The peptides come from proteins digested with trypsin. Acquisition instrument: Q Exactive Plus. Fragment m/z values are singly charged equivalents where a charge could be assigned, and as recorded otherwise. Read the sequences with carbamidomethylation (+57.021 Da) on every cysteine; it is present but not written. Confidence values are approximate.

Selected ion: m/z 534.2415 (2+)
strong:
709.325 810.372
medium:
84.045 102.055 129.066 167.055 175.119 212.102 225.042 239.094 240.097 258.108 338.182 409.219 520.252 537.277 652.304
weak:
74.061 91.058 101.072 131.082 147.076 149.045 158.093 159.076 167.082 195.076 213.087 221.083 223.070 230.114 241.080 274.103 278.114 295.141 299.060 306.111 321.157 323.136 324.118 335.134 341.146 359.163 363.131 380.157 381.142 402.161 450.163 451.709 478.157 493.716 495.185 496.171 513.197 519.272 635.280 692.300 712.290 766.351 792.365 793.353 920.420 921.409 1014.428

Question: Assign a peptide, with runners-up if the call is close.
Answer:
- EQTGDQAYR: confident

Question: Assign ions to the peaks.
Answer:
175.119 y1
338.182 y2
409.219 y3
537.277 y4
652.304 y5
709.325 y6
810.372 y7
258.108 b2
158.093 y1-NH3
321.157 y2-NH3
520.252 y4-NH3
635.280 y5-NH3
692.300 y6-NH3
792.365 y7-H2O
793.353 y7-NH3
920.420 y8-H2O
921.409 y8-NH3
240.097 b2-H2O
241.080 b2-NH3
341.146 b3-H2O
513.197 b5-H2O
712.290 b7-H2O
102.055 a1
230.114 a2
131.082 internal TG-CO
159.076 internal TG
274.103 internal TGD
402.161 internal QTGD
74.061 immonium T
84.045 immonium E-H2O
101.072 immonium Q